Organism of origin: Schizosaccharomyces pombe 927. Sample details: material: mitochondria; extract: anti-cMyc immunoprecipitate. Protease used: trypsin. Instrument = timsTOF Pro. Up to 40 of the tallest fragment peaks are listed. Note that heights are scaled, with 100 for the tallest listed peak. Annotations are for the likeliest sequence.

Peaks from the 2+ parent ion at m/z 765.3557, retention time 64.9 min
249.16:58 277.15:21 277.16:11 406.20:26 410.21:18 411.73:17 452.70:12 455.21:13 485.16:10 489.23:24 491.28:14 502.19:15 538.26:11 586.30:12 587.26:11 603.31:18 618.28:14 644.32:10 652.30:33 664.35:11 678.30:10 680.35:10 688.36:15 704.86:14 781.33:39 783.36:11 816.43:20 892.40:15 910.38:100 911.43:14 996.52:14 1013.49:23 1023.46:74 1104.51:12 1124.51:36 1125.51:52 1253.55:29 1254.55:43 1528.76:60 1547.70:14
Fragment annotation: y(4) = 538.26 | y(5) +N = 652.30 | y(6) +E = 781.33 | y(7) +E = 910.38 | y(8) +I = 1023.46 | y(9) +T = 1124.51 | y(10) +E = 1253.55 | b(2) +YL = 277.15 | b(3) +E = 406.20 | y(10)-H2O++ = 618.28 | b(4)-H2O = 489.23 | a(2) = 249.16 | y(10) M+1 = 1254.55
Best match: YLETIEENEFDK [99%]
Modified residues: none; Calculated monoisotopic mass: 1528.6933 Da; Precursor mass error: +2.3 ppm; Share of listed intensity explained: 53%; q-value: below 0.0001; Taxon: Schizosaccharomyces pombe; Precursor neutral mass: 1528.697 Da